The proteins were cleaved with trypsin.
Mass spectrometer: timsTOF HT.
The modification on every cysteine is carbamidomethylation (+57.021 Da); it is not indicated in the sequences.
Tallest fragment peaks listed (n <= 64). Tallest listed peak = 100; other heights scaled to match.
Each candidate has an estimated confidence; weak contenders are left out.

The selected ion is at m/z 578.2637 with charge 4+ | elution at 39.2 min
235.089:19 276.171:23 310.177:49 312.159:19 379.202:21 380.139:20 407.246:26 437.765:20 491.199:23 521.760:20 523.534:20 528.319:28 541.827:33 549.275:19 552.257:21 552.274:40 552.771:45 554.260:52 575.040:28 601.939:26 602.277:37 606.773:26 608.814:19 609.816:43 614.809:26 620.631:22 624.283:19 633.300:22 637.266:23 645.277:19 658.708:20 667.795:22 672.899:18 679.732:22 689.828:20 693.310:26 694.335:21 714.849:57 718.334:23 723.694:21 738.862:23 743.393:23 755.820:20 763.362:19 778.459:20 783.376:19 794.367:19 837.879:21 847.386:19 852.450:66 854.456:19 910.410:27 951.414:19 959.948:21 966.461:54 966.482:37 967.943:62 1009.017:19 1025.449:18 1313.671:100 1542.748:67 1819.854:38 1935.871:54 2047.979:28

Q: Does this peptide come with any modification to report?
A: No, there is none to report.

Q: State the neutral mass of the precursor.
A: Neutral mass = 4 × (m/z − 1.00728) = 2309.026 Da.

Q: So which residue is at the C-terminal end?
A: K (lysine).

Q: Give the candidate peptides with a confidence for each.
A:
1. MMLDNYNDPLHDFKEHYK: very high

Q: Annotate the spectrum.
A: 1313.671 y(10), 1542.748 y(12), 967.943 y(15)^2, 714.849 y(11)^2, 966.461 y(7), 310.177 y(2), 552.771 y(8)^2 13C, 552.274 y(8)^2, 1819.854 y(14), 2047.979 y(16), 910.410 y(14)^2, 491.199 b(4), 608.814 y(9)^2, 763.362 y(12)-17^2, 235.089 a(2)